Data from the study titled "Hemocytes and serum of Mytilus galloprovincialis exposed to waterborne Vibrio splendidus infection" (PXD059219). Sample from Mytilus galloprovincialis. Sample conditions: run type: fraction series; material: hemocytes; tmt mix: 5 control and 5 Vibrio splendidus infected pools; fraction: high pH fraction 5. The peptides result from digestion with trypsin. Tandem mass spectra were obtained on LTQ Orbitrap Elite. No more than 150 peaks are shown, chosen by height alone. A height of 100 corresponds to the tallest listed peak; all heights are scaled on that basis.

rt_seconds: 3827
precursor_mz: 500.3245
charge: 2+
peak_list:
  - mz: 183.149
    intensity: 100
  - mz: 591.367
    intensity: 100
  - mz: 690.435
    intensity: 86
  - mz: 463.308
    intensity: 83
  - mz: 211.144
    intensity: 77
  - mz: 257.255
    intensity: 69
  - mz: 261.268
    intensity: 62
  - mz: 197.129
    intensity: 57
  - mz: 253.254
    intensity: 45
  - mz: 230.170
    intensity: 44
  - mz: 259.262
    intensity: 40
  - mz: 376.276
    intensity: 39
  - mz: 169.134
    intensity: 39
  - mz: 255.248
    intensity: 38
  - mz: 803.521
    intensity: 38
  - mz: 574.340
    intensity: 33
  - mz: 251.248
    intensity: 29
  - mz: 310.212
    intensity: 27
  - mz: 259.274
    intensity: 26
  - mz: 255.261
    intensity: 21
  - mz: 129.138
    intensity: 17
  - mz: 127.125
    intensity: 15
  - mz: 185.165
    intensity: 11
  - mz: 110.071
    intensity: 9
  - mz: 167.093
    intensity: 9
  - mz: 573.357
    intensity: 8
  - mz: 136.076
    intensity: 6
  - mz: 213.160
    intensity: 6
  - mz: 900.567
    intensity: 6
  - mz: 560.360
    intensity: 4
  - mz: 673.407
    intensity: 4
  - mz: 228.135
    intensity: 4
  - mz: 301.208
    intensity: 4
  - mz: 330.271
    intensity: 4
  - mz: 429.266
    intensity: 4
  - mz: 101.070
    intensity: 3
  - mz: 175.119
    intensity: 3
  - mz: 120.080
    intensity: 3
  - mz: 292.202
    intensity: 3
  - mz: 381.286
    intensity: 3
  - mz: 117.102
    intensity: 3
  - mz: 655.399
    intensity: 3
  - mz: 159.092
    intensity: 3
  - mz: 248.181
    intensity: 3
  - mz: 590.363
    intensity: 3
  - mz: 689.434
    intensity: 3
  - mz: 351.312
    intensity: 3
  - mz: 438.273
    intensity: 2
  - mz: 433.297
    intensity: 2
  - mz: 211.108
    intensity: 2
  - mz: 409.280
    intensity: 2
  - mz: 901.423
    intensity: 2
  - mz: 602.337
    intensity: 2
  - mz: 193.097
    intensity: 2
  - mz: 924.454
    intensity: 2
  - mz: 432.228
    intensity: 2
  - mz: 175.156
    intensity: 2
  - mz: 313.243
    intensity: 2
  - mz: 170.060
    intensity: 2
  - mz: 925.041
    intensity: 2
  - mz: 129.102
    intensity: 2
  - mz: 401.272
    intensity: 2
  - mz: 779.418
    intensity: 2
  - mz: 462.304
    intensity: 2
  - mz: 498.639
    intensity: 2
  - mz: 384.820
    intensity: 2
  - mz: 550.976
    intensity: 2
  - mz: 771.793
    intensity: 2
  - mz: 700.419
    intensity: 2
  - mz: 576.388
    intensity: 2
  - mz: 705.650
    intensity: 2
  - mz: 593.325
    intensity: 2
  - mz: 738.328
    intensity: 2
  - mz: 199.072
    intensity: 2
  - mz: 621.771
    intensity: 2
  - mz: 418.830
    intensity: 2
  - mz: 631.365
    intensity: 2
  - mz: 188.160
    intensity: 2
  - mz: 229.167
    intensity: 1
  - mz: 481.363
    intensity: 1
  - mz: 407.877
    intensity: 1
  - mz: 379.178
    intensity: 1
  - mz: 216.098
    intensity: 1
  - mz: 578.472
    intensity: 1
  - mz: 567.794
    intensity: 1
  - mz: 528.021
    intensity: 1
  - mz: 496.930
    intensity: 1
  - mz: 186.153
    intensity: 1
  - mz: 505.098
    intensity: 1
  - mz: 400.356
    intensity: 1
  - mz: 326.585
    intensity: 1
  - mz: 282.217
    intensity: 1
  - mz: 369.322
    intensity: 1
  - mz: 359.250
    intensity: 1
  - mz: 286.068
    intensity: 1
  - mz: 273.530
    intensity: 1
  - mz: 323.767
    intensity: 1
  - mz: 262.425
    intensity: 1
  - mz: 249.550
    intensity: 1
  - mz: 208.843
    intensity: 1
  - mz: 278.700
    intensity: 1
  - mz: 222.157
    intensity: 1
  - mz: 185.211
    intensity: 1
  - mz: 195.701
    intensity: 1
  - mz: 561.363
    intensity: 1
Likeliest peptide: VPLVQSK(+229.16) [very high]
Explained intensity: 63%; Bond coverage: 6 of 6; Precursor neutral mass: 998.634 Da; Order taken from the database: none
Fragment assignments: imm Q at 101.070, reporter at 127.125, reporter at 129.138, a2 at 169.134, int(PL-CO) at 183.149, int(LV-CO) at 185.165, b2 at 197.129, int(PL) at 211.144, int(LV) at 213.160, int(QS) at 216.098, int(VQ) at 228.135, cleaved tag at 230.170, a3 at 282.217, b3-H2O at 292.202, b3 at 310.212, y1-NH3 at 359.250, y1 at 376.276, a4 at 381.286, b4 at 409.280, int(PLVQ) at 438.273, y2 at 463.308, y3-H2O at 573.357, y3-NH3 at 574.340, y3 at 591.367, y4-NH3 at 673.407, y4 at 690.435, y5 at 803.521, y6 at 900.567